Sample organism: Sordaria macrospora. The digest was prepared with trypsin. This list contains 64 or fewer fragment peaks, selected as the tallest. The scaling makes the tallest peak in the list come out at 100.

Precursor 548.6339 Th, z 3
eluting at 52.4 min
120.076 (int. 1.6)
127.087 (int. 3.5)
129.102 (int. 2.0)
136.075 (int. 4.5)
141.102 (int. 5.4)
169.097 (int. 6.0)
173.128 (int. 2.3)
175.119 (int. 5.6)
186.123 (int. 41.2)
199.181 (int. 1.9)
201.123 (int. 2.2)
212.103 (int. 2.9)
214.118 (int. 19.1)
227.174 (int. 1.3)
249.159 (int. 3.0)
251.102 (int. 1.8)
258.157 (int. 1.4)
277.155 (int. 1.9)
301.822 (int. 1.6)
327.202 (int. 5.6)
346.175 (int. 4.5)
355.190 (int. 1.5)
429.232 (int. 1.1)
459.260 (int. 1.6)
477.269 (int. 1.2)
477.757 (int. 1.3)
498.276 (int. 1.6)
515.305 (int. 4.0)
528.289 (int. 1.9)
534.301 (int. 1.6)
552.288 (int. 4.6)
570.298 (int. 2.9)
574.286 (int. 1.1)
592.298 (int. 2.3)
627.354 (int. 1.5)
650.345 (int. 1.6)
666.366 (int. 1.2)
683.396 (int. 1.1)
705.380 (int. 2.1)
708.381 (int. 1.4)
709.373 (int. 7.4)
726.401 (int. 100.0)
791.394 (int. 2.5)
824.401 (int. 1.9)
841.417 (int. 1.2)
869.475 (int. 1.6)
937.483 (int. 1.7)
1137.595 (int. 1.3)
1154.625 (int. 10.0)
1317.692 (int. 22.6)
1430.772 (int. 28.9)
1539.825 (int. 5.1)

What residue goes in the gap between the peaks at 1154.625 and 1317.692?
Delta = 163.067; match: tyrosine (Y) (residue mass 163.063).

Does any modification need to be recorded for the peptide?
No.

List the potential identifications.
NVIYSILDPNPSRR
Est. probability: 99%
Also possible: -

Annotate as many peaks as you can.
y1 +R at 175.119; y4 +PSR at 515.305; y4(2+) at 258.157; y6 +PN at 726.401; y8(2+) +LD at 477.757; y9(2+) +I at 534.301; y10 +S at 1154.625; y11 +Y at 1317.692; y12 +I at 1430.772; b2 +NV at 214.118; b3 +I at 327.202; y4-NH3 at 498.276; y6-H2O at 708.381; y6-NH3 at 709.373; y6-NH3(2+) at 355.190; y7-NH3 at 824.401; y8-NH3 at 937.483; y10-NH3 at 1137.595; y11-H2O(2+) at 650.345; a2 at 186.123; internal SI-CO at 173.128; internal IL-CO at 199.181; internal SI at 201.123; internal PN at 212.103; internal IL at 227.174; internal IY-CO at 249.159; internal YS at 251.102; internal IY at 277.155; internal SILD at 429.232; internal IYSI at 477.269; internal PNPSR at 552.288; imm. Y at 136.075

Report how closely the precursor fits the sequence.
m/z (calc) = 548.6336; error = +0.5 ppm.